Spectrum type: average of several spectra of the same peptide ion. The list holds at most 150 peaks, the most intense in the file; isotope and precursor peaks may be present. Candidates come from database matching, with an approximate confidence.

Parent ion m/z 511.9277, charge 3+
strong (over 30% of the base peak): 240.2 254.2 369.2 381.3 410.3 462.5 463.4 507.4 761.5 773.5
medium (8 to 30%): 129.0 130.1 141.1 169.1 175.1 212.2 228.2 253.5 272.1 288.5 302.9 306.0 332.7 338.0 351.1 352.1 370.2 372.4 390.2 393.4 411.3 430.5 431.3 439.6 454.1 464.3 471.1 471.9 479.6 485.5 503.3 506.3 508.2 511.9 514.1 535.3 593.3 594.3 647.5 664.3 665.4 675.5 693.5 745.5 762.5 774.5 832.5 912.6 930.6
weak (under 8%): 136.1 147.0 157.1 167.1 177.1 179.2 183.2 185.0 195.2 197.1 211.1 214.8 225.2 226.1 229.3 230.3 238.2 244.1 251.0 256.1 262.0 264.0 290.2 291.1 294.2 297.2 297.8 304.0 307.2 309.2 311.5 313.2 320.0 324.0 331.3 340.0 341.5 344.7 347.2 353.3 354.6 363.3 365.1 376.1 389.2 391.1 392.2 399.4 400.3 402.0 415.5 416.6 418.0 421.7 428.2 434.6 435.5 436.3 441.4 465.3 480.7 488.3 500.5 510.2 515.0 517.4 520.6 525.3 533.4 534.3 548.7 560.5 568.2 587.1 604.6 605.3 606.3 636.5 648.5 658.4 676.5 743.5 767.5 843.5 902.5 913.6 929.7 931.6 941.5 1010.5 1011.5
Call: ARLS[+79.9663]PPAPASHPPR
Confidence: 99%
Lower-ranked matches: n/a
Formula: C64H105N22O20P
Calculated monoisotopic mass: 1532.7613 Da
Explained intensity: 44%
Cleavages seen: 11 of 13
Order not shown by the fragments: A1-R2, L3-S4
Fragment ions: 175.1: y1, 272.1: y2, 369.2: y3, 506.3: y4, 593.3: y5, 664.3: y6, 332.7: y6²⁺, 761.5: y7, 381.3: y7²⁺, 832.5: y8, 514.1: y10²⁺, 228.2: b2, 605.3: b5, 773.5: b7, 941.5: b9, 410.3: b4-H3PO4, 507.4: b5-H3PO4, 302.9: b6-H3PO4²⁺, 843.5: b9-H3PO4, 462.5: b9-H2O²⁺, 930.6: b10-H3PO4, 534.3: b11-H3PO4²⁺, 313.2: a3, 254.2: y2-H2O or b5-H3PO4²⁺, 479.6: precursor-H3PO4³⁺, 370.2: y3 iso1, 411.3: b4-H3PO4 iso1, 594.3: y5 iso1, 762.5: y7 iso1, 774.5: b7 iso1, 931.6: b10-H3PO4 iso1

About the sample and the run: Organism: Zea mays. Peptide fragmentation: HCD. Fragments were measured at unit resolution, so match them within 0.5 m/z.